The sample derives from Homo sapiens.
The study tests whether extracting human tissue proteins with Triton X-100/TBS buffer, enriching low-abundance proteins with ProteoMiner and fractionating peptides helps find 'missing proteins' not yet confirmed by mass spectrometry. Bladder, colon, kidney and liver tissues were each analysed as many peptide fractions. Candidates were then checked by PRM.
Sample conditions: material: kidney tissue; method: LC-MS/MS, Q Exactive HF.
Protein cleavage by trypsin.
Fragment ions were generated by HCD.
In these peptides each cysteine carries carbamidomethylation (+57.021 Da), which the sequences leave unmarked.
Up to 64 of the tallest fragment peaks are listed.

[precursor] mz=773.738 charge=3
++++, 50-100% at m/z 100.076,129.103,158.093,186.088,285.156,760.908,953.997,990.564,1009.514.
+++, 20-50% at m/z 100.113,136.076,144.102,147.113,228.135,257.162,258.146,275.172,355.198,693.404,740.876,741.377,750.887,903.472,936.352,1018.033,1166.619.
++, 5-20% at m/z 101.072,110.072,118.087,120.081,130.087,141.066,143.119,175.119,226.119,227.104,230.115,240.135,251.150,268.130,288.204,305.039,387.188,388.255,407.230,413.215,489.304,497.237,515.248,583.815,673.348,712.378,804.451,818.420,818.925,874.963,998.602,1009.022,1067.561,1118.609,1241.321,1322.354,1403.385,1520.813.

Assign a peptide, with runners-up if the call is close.
1) NAVQTGLDPEKPHQSLDTIQK: very strong

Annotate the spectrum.
101.07 → imm. Q
110.07 → imm. H
129.10 → y1-H2O
130.09 → y1-NH3
147.11 → y1
158.09 → a2
186.09 → b2
227.10 → PE internal
228.14 → VQ internal
230.12 → QT internal
257.16 → a3
258.15 → y2-NH3
268.13 → b3-NH3
275.17 → y2
285.16 → b3
355.20 → PEK internal
387.19 → TGLD internal
388.26 → y3
413.22 → b4
489.30 → y4
497.24 → b5-NH3
583.82 → y10^2
712.38 → y12^2
760.91 → y13^2
804.45 → y7
818.42 → y14^2
874.96 → y15^2
903.47 → y16^2
954.00 → y17^2
1009.02 → y18-H2O^2
1009.51 → y18-NH3^2
1018.03 → y18^2
1067.56 → y19^2
1166.62 → y10
1520.81 → y13

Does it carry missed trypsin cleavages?
Zero missed sites.